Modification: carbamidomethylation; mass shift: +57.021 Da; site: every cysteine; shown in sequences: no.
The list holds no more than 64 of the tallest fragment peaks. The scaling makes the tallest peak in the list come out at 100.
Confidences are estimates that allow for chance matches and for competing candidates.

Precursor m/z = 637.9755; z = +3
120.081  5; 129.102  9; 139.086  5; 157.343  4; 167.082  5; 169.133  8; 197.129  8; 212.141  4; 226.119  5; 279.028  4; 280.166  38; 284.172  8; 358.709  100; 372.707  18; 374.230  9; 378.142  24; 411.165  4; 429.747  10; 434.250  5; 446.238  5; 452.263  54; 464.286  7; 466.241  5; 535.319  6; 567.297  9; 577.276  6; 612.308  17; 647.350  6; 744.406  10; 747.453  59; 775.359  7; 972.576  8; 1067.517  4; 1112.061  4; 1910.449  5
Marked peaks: 747.453 = y_7+, 452.263 = y_4+, 280.166 = b_3-H3PO4+, 378.142 = b_3+, 429.747 = y_8-NH3++, 129.102 = y_1-H2O+, 374.230 = y_7++, 169.133 = int. PV-CO, 284.172 = y_2+, 197.129 = int. PV, 464.286 = b_5-H3PO4+, 226.119 = int. PQ, 167.082 = b_2-H3PO4+, 434.250 = y_4-H2O+
Top hit: S(+79.97)PLLAGGS(+79.97)PPQPVVPAHK [90%]
Modified residues: phosphorylation on S1 and phosphorylation on S8
Molecular formula: C80H132N22O28P2
Calculated monoisotopic mass: 1910.9057 Da
Precursor error: -0.5 ppm
Cleavages seen: 4 of 17
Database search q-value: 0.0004
Source protein: Nucleoporin NUP35 (NUP35, Q8NFH5)
Protein positions: 66-83
Stretches of unproven order: S1-L3, L4-Q11, P12-V14, P15-A16, H17-K18

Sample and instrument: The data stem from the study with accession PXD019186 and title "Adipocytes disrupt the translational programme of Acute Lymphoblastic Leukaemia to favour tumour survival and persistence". Sample species: Homo sapiens. The sample: strain: Nalm-6; material: leukaemia cells isolated from co-culture; health: acute lymphoblastic leukaemia; medium: RPMI 1640 with 10% FBS; extract: phosphopeptides (TiO2 enrichment). Peptides were produced with trypsin as the protease. Fragmentation was carried out by HCD, with Q Exactive as the instrument.